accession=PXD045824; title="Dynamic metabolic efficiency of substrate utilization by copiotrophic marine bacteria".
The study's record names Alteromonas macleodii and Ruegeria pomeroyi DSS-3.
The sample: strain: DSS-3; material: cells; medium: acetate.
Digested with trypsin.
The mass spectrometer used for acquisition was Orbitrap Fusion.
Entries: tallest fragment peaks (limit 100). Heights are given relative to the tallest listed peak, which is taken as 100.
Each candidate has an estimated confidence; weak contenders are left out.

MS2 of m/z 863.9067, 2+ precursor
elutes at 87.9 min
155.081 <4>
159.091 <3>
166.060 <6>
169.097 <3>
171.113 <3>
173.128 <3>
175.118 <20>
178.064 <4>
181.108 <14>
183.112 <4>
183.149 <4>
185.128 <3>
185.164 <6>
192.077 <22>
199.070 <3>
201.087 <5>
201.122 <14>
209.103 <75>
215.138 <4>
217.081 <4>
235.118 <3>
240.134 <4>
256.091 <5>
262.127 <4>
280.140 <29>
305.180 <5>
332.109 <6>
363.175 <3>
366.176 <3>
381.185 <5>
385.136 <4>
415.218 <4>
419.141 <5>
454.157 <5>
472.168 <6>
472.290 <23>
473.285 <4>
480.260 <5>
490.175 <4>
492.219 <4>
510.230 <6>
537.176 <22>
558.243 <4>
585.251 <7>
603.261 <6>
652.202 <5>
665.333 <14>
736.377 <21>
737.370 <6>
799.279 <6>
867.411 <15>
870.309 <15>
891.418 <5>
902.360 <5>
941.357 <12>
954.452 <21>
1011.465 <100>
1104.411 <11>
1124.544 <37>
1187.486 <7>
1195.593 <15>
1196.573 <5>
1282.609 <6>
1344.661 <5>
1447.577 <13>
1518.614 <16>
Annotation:
173.128	a_2
175.118	y_1
183.112	b_2-H2O
201.122	b_2
332.109	internal SED
419.141	internal SEDS
480.260	y_4
585.251	b_6-H2O
603.261	b_6
665.333	y_6
736.377	y_7
867.411	y_8
954.452	y_9
1011.465	y_10
1124.544	y_11
1195.593	y_12
1282.609	y_13
Ranking:
1) LSEDSAIGSMAGQTGFR: 0.99
PTMs: none
Chemical formula: C71H115N21O27S
Monoisotopic mass: 1725.7992 Da
Protein match: Cell division protein FtsA (ftsA, Q5LU55)
Location: 48-64
Measured neutral mass: 1725.799 Da
Residues whose order the peaks leave open: L1-S2, E3-D4, G12-Q13, T14-F16